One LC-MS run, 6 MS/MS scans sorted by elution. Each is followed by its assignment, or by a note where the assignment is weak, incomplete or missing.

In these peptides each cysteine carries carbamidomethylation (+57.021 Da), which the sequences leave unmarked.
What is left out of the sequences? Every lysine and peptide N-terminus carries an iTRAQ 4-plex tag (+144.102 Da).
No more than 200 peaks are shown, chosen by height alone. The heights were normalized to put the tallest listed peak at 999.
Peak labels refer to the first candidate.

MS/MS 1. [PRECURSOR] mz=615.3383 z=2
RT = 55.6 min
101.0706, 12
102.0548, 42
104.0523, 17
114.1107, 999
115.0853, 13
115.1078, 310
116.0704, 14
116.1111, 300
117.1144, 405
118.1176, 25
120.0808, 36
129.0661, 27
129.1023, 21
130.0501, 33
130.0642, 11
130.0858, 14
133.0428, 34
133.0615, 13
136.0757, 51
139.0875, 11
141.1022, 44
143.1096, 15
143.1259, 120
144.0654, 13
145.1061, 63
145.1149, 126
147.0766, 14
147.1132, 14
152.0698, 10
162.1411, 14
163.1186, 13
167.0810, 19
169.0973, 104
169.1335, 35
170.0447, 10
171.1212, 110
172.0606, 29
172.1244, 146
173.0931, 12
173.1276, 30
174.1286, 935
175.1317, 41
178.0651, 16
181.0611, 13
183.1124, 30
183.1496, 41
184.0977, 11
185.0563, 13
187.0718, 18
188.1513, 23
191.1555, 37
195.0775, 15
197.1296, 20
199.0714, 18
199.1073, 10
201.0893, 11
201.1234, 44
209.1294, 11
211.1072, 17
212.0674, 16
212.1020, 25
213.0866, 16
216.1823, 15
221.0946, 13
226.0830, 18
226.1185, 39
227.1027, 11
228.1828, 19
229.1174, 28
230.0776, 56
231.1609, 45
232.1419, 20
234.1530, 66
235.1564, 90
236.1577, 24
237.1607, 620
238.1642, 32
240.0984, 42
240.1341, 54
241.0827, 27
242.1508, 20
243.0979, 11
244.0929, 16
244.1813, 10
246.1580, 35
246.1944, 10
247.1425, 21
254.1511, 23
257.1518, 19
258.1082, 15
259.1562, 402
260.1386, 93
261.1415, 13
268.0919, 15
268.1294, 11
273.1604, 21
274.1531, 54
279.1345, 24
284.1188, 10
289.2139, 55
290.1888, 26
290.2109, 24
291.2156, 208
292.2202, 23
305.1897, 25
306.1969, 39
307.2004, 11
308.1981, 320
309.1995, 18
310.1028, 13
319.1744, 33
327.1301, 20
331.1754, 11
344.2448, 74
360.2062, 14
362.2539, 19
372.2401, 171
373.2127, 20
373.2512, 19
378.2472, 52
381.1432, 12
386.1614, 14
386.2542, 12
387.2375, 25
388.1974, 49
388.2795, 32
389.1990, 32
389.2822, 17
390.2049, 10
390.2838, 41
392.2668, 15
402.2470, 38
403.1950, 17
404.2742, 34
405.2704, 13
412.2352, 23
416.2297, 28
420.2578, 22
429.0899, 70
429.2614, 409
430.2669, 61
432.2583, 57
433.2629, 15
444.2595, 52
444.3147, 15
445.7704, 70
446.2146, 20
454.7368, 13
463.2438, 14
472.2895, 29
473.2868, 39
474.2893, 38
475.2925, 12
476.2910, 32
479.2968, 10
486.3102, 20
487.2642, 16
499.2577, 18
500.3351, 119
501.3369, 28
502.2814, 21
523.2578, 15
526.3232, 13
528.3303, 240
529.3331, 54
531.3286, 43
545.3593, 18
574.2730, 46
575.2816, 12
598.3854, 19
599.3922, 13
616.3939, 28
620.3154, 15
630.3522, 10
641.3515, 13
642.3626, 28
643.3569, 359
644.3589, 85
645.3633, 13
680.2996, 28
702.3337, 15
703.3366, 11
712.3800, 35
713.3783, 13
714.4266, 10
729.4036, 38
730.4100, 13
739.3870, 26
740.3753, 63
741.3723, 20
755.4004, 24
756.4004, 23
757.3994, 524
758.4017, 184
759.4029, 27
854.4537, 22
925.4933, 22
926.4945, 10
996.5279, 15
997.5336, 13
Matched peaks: -
What it could be: not identified
Precursor neutral mass: 1228.662 Da

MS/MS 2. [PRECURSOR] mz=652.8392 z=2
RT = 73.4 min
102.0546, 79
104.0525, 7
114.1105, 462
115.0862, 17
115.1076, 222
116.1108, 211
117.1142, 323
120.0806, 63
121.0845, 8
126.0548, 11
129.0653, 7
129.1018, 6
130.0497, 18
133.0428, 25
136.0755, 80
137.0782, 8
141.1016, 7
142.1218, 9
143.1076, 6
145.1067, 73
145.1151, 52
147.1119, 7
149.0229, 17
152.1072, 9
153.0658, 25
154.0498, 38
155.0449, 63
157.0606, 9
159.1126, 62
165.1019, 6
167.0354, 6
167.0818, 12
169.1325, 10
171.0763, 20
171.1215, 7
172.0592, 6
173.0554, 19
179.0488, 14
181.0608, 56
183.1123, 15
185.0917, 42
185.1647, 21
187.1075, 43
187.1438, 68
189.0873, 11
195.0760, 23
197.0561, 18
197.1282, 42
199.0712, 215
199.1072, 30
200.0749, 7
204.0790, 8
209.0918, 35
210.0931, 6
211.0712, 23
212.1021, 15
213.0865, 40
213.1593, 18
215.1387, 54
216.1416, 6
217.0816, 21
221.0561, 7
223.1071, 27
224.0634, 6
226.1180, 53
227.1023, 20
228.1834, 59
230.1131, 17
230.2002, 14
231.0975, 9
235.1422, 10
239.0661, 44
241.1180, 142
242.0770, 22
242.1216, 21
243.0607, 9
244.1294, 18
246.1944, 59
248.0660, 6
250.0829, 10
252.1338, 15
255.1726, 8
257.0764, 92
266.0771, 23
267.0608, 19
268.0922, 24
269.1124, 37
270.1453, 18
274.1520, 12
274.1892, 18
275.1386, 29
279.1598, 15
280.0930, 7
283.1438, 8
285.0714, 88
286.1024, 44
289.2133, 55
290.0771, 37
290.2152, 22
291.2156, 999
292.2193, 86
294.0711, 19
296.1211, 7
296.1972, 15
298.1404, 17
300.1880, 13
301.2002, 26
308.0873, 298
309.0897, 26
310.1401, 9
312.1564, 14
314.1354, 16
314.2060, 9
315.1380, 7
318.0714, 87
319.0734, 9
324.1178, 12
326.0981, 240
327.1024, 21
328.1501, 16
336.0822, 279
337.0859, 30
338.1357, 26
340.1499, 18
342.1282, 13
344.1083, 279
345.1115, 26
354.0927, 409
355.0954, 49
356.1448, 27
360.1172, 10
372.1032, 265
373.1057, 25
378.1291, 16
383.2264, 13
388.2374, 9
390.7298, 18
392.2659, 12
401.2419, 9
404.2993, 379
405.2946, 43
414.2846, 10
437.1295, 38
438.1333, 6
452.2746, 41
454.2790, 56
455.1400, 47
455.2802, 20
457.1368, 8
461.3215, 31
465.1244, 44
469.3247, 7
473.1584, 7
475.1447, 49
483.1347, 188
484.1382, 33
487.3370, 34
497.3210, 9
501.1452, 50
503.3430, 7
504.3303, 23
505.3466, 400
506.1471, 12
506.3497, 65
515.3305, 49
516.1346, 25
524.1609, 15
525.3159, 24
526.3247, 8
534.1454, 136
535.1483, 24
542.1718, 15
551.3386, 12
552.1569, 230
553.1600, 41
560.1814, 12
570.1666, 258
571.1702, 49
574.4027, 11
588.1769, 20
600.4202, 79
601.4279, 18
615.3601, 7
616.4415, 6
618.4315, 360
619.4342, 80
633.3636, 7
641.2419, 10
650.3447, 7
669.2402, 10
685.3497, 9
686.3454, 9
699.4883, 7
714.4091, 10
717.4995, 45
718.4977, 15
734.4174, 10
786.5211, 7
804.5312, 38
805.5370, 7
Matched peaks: -
What it could be: none found
Precursor neutral mass: 1303.664 Da

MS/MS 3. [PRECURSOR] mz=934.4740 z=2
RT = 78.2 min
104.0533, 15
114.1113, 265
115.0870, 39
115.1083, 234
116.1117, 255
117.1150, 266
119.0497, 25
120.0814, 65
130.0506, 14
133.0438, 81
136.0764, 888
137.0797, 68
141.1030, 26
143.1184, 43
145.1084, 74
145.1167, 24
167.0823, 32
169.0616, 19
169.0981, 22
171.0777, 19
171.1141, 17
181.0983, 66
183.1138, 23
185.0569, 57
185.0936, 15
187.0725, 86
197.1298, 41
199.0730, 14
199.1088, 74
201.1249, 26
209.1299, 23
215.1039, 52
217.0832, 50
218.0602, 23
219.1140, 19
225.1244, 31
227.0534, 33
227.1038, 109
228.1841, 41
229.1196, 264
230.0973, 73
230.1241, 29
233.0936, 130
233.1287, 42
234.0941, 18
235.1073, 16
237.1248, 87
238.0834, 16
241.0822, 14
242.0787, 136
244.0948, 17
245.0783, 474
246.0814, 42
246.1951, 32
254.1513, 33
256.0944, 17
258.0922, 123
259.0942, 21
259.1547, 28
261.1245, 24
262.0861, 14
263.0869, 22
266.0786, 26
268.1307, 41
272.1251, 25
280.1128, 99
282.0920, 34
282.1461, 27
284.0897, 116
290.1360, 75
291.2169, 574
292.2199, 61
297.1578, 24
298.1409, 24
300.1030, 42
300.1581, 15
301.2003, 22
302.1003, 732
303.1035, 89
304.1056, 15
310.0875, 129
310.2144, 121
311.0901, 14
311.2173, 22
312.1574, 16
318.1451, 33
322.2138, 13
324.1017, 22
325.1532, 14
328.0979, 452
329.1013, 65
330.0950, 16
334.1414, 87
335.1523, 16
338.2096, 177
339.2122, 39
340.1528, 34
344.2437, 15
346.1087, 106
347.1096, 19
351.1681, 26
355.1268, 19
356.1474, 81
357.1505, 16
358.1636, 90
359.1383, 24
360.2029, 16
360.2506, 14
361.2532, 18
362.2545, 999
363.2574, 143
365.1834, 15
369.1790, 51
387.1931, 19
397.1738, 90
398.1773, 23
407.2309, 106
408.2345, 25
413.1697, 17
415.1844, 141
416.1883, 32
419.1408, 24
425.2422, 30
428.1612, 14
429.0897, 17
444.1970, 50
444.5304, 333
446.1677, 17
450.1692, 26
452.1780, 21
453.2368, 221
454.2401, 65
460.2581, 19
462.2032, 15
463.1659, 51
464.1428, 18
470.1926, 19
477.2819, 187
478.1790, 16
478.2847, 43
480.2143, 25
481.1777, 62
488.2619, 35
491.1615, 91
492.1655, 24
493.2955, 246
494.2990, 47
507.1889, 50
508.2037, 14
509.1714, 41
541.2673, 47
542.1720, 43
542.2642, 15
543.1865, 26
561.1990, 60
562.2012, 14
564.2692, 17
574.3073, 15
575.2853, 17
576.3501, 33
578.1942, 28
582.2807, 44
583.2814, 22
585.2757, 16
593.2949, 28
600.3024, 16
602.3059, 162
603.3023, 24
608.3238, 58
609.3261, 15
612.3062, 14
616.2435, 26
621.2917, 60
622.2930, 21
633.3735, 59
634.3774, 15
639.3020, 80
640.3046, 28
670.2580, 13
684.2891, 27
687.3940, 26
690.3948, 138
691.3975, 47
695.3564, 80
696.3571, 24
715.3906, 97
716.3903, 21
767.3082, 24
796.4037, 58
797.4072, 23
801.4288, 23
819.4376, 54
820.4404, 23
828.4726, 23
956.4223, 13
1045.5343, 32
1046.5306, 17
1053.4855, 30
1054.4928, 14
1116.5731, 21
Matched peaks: -
What it could be: unassigned
Precursor neutral mass: 1866.933 Da

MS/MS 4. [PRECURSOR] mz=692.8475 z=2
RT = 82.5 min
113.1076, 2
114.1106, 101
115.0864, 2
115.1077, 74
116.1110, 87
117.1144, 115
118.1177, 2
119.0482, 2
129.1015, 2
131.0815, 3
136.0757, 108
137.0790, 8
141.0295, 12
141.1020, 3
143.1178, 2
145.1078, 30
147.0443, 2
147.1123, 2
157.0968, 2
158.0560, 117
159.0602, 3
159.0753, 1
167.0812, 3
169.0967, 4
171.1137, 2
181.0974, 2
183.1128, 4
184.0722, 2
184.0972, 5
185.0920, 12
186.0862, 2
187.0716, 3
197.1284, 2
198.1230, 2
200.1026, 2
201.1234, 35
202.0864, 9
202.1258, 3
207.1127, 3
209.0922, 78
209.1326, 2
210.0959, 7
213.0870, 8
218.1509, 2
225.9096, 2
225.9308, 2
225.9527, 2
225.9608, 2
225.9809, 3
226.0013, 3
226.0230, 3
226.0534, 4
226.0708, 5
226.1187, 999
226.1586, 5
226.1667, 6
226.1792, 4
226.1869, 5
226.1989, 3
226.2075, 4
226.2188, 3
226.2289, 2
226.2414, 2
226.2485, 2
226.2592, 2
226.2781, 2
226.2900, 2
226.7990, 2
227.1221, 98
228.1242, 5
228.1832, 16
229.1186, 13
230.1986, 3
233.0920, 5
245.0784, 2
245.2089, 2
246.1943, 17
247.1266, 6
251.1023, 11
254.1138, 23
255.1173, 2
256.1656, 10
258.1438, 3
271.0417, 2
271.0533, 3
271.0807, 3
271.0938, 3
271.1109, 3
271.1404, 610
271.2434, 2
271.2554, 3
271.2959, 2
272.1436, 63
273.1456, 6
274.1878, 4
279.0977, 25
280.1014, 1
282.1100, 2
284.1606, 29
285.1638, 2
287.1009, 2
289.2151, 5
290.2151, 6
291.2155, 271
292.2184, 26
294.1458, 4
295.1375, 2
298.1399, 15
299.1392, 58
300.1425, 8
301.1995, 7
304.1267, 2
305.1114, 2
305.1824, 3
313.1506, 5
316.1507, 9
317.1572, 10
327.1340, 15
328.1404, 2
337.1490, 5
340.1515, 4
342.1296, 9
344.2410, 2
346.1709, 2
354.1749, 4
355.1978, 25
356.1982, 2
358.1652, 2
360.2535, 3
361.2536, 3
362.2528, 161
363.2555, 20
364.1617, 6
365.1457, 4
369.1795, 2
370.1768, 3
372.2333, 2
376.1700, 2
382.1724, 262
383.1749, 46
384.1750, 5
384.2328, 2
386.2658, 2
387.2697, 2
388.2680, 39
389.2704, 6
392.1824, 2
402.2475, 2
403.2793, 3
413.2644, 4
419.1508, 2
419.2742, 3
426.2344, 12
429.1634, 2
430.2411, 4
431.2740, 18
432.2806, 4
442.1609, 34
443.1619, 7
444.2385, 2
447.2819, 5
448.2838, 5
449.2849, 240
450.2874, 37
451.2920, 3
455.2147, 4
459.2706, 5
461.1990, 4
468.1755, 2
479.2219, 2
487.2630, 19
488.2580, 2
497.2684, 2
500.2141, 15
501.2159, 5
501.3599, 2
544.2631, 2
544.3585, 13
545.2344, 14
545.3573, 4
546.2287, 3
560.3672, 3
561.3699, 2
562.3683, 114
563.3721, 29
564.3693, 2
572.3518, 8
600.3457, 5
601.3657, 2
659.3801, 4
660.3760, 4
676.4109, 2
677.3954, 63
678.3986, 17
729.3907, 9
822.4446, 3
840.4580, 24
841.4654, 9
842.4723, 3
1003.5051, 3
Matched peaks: -
What it could be: unidentified
Precursor neutral mass: 1383.680 Da

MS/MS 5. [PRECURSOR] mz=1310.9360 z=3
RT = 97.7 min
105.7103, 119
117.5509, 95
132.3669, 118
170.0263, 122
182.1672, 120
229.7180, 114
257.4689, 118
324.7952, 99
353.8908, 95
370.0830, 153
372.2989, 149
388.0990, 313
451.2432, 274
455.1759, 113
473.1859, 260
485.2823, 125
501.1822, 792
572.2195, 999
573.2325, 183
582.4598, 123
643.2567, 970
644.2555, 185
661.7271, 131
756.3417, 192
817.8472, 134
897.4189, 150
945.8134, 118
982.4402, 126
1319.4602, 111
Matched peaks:
- y6, 897.42
What it could be:
#1 AEDDFM[Oxidation]SSQNILEKTSQAFANSWEMMSCPK	0.55
#2 another sequence or form	0.45
Precursor neutral mass: 3929.786 Da

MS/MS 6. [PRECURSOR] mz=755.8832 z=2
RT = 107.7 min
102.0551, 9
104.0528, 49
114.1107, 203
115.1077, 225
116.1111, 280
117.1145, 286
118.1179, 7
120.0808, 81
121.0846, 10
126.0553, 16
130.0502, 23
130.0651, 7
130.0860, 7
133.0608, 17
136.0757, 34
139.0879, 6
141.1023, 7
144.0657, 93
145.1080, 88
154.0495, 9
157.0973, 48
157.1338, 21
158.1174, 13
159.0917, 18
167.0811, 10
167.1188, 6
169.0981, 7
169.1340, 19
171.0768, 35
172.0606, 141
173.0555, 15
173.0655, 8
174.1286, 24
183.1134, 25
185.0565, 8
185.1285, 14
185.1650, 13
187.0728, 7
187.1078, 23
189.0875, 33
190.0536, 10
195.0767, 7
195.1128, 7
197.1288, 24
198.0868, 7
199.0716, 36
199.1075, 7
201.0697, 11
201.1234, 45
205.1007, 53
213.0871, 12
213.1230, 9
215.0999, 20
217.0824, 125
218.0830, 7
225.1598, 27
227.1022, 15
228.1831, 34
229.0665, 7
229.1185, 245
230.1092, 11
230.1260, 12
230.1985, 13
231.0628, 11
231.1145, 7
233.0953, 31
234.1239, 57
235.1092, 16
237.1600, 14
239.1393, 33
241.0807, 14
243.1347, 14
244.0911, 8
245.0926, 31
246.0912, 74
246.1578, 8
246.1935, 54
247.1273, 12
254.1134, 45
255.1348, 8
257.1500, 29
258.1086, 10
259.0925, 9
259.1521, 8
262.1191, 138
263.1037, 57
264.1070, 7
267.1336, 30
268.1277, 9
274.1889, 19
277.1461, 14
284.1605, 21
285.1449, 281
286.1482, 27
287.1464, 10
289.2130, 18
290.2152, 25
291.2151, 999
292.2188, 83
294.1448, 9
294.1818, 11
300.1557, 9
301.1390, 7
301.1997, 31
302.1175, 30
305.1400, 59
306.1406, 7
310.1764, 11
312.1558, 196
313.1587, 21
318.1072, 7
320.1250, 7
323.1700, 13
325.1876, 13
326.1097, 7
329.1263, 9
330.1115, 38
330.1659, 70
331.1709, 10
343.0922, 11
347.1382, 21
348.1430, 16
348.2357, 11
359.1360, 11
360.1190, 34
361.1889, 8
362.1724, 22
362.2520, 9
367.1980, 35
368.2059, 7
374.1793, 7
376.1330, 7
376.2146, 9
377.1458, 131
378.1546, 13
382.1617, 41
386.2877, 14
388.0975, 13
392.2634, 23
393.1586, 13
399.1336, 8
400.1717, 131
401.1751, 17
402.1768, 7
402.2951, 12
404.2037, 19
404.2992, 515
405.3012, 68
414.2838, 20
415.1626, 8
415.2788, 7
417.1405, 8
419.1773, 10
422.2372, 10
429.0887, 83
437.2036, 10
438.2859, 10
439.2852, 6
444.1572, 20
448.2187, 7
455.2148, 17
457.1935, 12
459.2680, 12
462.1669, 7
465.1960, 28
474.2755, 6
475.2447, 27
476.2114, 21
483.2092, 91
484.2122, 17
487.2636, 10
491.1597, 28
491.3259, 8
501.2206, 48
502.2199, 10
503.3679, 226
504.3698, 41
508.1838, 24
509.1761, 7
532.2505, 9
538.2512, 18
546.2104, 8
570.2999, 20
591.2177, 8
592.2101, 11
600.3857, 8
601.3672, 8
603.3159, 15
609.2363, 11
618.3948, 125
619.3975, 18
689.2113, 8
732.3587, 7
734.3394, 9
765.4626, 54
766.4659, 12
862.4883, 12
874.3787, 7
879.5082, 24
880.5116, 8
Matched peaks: -
What it could be: none found
Precursor neutral mass: 1509.752 Da

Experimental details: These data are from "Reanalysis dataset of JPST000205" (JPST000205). The biological material was derived from Homo sapiens. iTRAQ 4-plex labelled peptides from HCT116 clones, SCX fractionation, reversed-phase LC-MS/MS on LTQ Orbitrap Velos with HCD (and CID) fragmentation. The enzyme used for digestion was trypsin. Spectra from LTQ Orbitrap Velos.